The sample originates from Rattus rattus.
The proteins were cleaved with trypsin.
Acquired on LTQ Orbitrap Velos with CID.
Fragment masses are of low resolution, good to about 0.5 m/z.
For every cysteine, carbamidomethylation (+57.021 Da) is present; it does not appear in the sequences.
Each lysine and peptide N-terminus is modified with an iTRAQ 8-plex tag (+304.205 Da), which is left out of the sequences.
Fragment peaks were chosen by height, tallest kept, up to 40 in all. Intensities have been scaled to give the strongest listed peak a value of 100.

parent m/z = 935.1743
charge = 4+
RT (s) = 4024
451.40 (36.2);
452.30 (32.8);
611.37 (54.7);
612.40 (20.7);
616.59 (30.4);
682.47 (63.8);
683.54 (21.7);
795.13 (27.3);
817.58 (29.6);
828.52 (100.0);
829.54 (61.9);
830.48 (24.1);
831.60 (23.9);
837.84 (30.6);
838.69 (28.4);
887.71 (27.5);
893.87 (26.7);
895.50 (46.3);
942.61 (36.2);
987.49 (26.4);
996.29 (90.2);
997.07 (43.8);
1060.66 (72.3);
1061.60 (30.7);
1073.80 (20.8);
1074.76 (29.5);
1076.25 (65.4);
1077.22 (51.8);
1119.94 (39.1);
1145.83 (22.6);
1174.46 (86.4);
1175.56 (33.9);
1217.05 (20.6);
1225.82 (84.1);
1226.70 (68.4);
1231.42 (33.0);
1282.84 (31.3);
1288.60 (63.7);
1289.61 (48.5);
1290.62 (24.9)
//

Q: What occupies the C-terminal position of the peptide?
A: Lysine, written K.

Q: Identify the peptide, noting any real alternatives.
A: M(ox)TCSLFNGGPDSCGCVTSGGTESILM(ox)ACK
How sure: 0.99
Could also be: none close

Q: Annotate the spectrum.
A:
ion	m/z
y16^2	996.29
y20^2	1225.82
b6	1060.66
y17^2	1076.25
y3	682.47
b9	1288.60
y2	611.37
b9+i	1289.61
b5-H2O	895.50
y18^2	1119.94
y1	451.40
y5	942.61
y22^2	1282.84
b6+i	1061.60
y14^2	887.71
b14-H2O^2	893.87
y3+i	683.54
y2+i	612.40

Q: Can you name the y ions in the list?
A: y1, y2, y3, y5, y14, y16, y17, y18, y20 and y22.

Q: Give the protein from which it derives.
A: Sphingosine-1-phosphate lyase 1 (Sgpl1, Q8CHN6, Rattus norvegicus), residues 191 to 219.

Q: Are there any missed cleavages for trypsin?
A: No missed cleavages.